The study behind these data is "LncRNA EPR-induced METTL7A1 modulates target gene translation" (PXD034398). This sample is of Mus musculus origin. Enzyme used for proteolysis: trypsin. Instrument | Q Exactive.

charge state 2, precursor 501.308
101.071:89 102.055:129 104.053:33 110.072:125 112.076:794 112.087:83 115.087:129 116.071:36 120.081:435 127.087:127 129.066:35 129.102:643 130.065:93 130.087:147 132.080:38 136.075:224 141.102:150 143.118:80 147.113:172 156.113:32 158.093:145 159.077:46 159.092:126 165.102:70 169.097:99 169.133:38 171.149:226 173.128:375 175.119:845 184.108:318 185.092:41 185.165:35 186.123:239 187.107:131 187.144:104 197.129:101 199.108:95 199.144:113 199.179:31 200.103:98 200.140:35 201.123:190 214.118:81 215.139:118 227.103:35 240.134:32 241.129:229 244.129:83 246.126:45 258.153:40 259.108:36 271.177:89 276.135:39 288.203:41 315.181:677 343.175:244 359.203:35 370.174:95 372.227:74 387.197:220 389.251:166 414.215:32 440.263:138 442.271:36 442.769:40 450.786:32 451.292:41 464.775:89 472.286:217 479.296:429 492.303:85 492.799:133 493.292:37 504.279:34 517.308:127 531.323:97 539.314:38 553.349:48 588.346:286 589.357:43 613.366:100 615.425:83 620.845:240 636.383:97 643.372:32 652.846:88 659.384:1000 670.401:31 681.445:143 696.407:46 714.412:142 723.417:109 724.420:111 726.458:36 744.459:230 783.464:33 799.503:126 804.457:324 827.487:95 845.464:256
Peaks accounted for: 175.119 y1 +R | 288.203 y2 +L | 389.251 y3 +T | 615.425 y5 +LI | 744.459 y6 +E | 450.786 y7++ +R | 258.153 b2 +TR | 387.197 b3 +E | 613.366 b5 +LI | 714.412 b6 +T | 827.487 b7 +L | 158.093 y1-NH3 | 271.177 y2-NH3 | 372.227 y3-NH3 | 726.458 y6-H2O | 442.271 y7-NH3++ | 241.129 b2-NH3 | 370.174 b3-NH3 | 696.407 b6-H2O | 359.203 a3 | 799.503 a7 | 492.303 precursor-H2O++ | 492.799 precursor-NH3++ | 102.055 imm E | 112.087 imm R-NH3 | 442.769 y7-NH3++ iso1
Putative peptide: TRELITLR
Match probability: 0.98
Mods: none; Molecular formula: C43H80N14O13; Share of listed intensity explained: 23%; Protein match: Signal-induced proliferation-associated 1-like protein 3 (Sipa1l3, G3X9J0); Taxon: Mus musculus; Residues whose order the peaks leave open: none